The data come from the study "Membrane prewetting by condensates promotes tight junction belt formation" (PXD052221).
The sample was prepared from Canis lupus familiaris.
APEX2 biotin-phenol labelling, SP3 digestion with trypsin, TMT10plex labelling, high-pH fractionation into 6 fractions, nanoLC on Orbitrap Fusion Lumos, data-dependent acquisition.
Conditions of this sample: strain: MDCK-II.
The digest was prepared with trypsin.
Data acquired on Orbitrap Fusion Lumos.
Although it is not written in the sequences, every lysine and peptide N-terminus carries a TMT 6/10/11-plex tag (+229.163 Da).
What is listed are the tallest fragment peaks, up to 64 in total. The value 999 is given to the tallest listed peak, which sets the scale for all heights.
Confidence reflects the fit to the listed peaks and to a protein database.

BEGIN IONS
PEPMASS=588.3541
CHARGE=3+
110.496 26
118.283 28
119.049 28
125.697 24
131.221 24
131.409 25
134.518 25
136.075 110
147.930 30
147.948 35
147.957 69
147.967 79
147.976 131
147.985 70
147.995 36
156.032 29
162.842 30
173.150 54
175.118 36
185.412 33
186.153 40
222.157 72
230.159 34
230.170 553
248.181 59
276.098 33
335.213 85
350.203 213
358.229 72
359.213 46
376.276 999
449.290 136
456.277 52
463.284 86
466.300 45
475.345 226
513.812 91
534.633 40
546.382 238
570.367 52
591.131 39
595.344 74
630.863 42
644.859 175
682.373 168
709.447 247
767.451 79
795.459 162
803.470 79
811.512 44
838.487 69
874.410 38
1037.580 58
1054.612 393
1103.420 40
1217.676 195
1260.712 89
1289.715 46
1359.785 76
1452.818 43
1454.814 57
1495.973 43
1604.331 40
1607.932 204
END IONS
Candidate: SRPELLEYAVK (confident, 99%)
Chemical formula: C75[13C]8H137N17[15N]2O22; Precursor mass error: +0.6 ppm; Bonds covered: 6 of 10; Residues the ladder does not order: S1-E4
What each peak is: {"immonium Y": 136.075, "cleaved tag": 230.170, "b4^2+": 350.203, "y1": 376.276, "b2-NH3": 456.277, "b6^2+": 463.284, "y2": 475.345, "y3": 546.382, "b9^2+": 644.859, "b4-NH3": 682.373, "y4": 709.447, "b5-NH3": 795.459, "y5": 838.487, "b7-NH3": 1037.580, "b7": 1054.612, "b8": 1217.676}